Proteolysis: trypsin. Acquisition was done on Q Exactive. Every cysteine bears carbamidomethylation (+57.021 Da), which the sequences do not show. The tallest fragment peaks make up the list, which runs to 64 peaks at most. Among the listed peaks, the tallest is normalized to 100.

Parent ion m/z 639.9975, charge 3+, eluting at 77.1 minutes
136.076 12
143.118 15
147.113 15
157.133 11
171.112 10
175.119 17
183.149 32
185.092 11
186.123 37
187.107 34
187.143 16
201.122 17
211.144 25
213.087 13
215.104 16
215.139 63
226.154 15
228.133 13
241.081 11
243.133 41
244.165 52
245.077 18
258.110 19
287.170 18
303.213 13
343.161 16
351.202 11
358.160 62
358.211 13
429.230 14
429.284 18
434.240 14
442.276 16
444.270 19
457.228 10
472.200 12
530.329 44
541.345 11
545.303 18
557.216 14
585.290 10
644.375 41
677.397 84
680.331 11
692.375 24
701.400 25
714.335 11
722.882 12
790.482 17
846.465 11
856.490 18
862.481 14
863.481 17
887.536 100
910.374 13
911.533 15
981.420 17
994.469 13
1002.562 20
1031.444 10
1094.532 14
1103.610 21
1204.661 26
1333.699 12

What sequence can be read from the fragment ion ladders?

Precursor m/z 639.9975 at 3+ works out to 1916.971 Da neutral mass.

y ladder, read from the C-terminal end, beginning with water plus a proton (19.018):
y1 147.113: +128.095 = K
y2 244.165: +97.052 = P
y4 429.284: +185.119 = tentatively G + K, order unknown
y5 530.329: +101.045 = T
y6 677.397: +147.068 = F
y7 790.482: +113.085 = L/I
y8 887.536: +97.054 = P
y9 1002.562: +115.026 = D
y10 1103.610: +101.048 = T
y11 1204.661: +101.051 = T
y12 1333.699: +129.038 = E
Subtracting the last y ion from MH+: 584.28 = a stretch of undetermined residues

b-ion series, N-terminus onward, starting at 1.007 (a proton):
b2 243.133: +242.126 = tentatively E + L/I, or K + N, order unknown
b3 358.160: +115.027 = D
b4 457.228: +99.068 = V
b5 585.290: +128.062 = Q
b6 714.335: +129.045 = E
b 1031.444: +317.109 = tentatively M + W, order unknown

Putting the steps together: [242.126]DVQETTDPLFT[185.119]PK. This is not a full sequence. L = Leu or Ile.

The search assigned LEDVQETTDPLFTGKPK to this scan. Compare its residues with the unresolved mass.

LE accounts for the 242.126 gap (calc. 242.127).
GK accounts for the 185.119 gap (calc. 185.116).
Total: 1916.973 Da calculated, 1916.971 Da from the precursor.

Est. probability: 99%
What each peak is: 887.536 y8 | 677.397 y6 | 215.139 a2 | 358.160 b3 | 244.165 y2 | 530.329 y5 | 243.133 b2 | 644.375 internal-PLFTGK | 186.123 internal-GK | 187.107 internal-DV-CO | 183.149 internal-PL-CO | 1204.661 y11 | 211.144 internal-PL | 1103.610 y10 | 1002.562 y9 | 258.110 internal-QE | 444.270 y8^2 | 245.077 internal-ED | 287.170 internal-TGK | 429.284 y4 | 790.482 y7 | 343.161 internal-DVQ | 215.104 internal-DV | 147.113 y1 | 226.154 y2-H2O | 434.240 internal-FTGK | 213.087 internal-DP | 228.133 internal-VQ | 358.211 internal-PLF | 1333.699 y12 | 472.200 internal-EDVQ | 185.092 internal-DP-CO | 714.335 b6 | 585.290 b5 | 457.228 b4 | 1031.444 b9